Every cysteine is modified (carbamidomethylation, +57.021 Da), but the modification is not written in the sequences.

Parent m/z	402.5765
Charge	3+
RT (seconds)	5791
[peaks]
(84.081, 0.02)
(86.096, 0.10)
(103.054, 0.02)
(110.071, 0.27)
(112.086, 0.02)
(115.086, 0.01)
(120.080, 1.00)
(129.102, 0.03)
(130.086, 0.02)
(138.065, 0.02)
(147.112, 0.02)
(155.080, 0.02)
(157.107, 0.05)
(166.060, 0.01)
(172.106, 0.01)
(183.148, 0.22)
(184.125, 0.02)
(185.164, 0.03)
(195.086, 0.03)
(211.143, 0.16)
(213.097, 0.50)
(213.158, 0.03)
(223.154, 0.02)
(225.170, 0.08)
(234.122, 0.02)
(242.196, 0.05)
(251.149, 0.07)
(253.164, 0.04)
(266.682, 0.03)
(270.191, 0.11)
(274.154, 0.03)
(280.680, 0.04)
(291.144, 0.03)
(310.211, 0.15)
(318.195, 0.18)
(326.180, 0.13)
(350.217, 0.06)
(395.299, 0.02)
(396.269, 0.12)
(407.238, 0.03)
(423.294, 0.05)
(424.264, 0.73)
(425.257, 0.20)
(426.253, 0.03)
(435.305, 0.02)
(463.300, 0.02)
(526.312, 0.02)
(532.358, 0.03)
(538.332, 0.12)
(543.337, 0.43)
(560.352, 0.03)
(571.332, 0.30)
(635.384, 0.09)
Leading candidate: RIPGFPIVLHG 0.99
Mods: none
Error: -0.3 ppm
Explained intensity: 87%
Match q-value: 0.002
Observed mass: 1204.708 Da
Peptide ends: one end was not made by the enzyme
Annotated peaks: 86.096: imm(L/I), 110.071: imm(H), 112.086: imm(R-NH3), 120.080: imm(F), 155.080: internal-PG, 183.148: internal-IP-CO, 184.125: b3++, 185.164: internal-IV-CO, 195.086: y2-H2O, 211.143: internal-IP, 213.097: y2, 213.158: internal-IV, 223.154: internal-LH-CO, 242.196: a2, 251.149: internal-LH, 253.164: b2-NH3, 270.191: b2, 310.211: internal-PIV, 318.195: y6++, 326.180: y3, 350.217: b3-NH3, 396.269: a4, 407.238: b4-NH3, 423.294: internal-PIVL, 424.264: b4, 463.300: internal-IVLH, 538.332: y5, 543.337: a5, 560.352: internal-PIVLH, 571.332: b5, 635.384: y6

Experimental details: The proteins were cleaved with trypsin. The measurements used Q Exactive Plus as the mass spectrometer and HCD for fragmentation.